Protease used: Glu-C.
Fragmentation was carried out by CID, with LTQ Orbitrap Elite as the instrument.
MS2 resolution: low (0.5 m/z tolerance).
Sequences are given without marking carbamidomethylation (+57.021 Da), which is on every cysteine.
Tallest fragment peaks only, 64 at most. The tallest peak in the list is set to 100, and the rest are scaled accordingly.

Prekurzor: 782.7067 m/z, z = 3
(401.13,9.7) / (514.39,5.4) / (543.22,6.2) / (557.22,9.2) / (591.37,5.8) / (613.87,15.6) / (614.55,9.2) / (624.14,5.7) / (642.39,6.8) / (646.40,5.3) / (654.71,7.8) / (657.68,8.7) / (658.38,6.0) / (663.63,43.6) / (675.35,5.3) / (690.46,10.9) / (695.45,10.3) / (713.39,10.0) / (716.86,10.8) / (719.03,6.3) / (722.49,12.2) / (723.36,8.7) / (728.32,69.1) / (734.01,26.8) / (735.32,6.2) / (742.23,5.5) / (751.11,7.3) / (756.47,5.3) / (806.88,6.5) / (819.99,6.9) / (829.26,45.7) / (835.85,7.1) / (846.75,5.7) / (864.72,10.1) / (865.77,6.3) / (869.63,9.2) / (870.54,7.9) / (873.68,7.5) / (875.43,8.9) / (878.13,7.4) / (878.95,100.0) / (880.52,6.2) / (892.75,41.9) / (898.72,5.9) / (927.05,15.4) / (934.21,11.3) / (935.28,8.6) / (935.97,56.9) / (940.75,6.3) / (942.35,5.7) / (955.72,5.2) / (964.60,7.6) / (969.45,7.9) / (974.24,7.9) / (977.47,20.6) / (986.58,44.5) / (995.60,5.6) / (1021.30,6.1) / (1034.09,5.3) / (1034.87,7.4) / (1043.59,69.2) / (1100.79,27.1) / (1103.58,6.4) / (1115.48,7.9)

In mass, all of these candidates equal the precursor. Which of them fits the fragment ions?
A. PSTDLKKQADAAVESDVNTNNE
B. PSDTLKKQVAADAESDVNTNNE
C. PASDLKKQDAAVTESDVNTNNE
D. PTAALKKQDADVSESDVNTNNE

The answer is A, PSTDLKKQADAAVESDVNTNNE. b and y ions matched in the spectrum: 16 for A, 13 for B, 9 for C and 9 for D.

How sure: very high, 99%
Interpreted peaks: b4 = 401.13; b5 = 514.39; y5 = 591.37; b12^2+ = 613.87; b6 = 642.39; b13^2+ = 663.63; y6 = 690.46; b14^2+ = 728.32; b21^3+ = 734.01; b16^2+ = 829.26; b17-H2O^2+ = 869.63; y8-NH3 = 875.43; y8 = 892.75; b8 = 898.72; y10-NH3 = 1103.58